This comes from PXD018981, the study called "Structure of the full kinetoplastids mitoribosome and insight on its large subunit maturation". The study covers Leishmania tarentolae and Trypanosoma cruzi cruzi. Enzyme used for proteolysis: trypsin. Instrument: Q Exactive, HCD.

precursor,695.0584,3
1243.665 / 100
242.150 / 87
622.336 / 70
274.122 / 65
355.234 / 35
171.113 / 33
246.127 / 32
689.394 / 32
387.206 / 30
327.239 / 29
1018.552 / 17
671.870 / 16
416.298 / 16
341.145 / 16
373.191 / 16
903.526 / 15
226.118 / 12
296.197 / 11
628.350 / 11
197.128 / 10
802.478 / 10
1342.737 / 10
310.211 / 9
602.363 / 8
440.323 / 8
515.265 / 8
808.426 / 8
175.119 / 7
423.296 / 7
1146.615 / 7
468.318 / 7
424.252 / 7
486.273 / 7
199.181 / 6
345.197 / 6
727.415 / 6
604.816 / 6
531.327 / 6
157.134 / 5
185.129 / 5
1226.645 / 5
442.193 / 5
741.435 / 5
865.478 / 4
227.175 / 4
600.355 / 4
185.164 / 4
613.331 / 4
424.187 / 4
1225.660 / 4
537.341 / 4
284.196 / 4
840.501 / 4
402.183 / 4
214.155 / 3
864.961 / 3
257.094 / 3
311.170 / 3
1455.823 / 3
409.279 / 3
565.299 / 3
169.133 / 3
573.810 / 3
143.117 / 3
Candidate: IGALLC(+57.02)IVPQDTISADKLR - very strong
Elemental formula: C91H159N25O28S | Calculated monoisotopic mass: 2082.1507 Da | Precursor error: +1.3 ppm | Matched intensity: 91% | Bond coverage: 16 of 18 | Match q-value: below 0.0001 | Neutral mass: 2082.153 Da | Order taken from the database: I1-G2, K17-L18
Explained peaks: a2 at 143.12, int. AL-CO at 157.13, int. VP-CO at 169.13, b2 at 171.11, y1 at 175.12, int. AL at 185.13, int. VP at 197.13, int. LL-CO at 199.18, a3 at 214.16, int. PQ at 226.12, int. LL at 227.18, b3 at 242.15, int. LC(+57.02)-CO at 246.13, int. LC(+57.02) at 274.12, int. IVP at 310.21, a4 at 327.24, int. PQD at 341.15, y6²⁺ at 345.20, b4 at 355.23, int. C(+57.02)IV at 373.19, int. LLC(+57.02) at 387.21, y3 at 416.30, a5 at 440.32, int. PQDT at 442.19, b5 at 468.32, int. LC(+57.02)IV at 486.27, y4 at 531.33, y10-NH3²⁺ at 565.30, y10²⁺ at 573.81, a6 at 600.36, y5 at 602.36, y11-H2O²⁺ at 613.33, y11²⁺ at 622.34, b6 at 628.35, y12²⁺ at 671.87, y6 at 689.39, b7 at 741.44, y7 at 802.48, y14²⁺ at 808.43, b8 at 840.50, y8 at 903.53, y9 at 1018.55, y10 at 1146.62, y11-H2O at 1225.66, y11-NH3 at 1226.65, y11 at 1243.67, y12 at 1342.74, y13 at 1455.82